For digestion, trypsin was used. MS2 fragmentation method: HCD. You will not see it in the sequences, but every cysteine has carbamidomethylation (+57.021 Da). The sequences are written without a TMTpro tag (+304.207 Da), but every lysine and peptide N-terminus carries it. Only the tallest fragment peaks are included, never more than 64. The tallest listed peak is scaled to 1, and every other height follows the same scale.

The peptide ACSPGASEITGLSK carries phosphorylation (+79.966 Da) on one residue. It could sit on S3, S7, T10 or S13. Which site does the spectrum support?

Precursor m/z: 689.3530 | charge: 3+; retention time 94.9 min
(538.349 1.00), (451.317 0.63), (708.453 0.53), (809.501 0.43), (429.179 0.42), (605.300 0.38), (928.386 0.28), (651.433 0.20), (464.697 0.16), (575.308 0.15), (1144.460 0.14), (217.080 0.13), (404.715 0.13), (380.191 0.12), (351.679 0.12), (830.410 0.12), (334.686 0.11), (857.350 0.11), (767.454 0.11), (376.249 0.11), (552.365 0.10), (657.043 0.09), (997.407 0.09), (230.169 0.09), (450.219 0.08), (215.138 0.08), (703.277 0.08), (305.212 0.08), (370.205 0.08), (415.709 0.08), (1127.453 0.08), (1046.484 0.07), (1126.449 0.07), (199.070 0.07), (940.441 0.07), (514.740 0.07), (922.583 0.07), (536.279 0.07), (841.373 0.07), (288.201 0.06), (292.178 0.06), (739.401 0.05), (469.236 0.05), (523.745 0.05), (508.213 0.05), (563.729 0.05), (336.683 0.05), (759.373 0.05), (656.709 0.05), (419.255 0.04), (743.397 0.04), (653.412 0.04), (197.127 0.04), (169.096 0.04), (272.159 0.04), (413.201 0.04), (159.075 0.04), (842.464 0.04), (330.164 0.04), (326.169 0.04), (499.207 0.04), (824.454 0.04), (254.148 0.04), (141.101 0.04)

The modification is on S3: ACS(ph)PGASEITGLSK. S3, not S7, is consistent with b3 at 703.277, b5 at 857.350 and b6 at 928.386. Modification at S3 explains y5 at 809.501, b6 at 928.386 and b8 at 1144.460; modification at T10 does not. The assignment to S3 agrees with y2 at 538.349, y4 at 708.453 and y5 at 809.501, while the assignment to S13 does not.

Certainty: near certain
Labelled peaks: 159.08 -> AS internal, 197.13 -> IT-H2O internal, 199.07 -> SE-H2O internal, 215.14 -> IT internal, 217.08 -> SE internal, 254.15 -> ITG-H2O internal, 272.16 -> ITG internal, 305.21 -> whole tag, 330.16 -> SEI internal, 376.25 -> b1, 451.32 -> y1, 536.28 -> b2, 538.35 -> y2, 605.30 -> b3-H3PO4, 651.43 -> y3, 703.28 -> b3, 708.45 -> y4, 759.37 -> b5-H3PO4, 809.50 -> y5, 830.41 -> b6-H3PO4, 857.35 -> b5, 922.58 -> y6, 928.39 -> b6, 997.41 -> b7-H2O, 1046.48 -> b8-H3PO4, 1126.45 -> b8-H2O, 1127.45 -> b8-H2O 13C, 1144.46 -> b8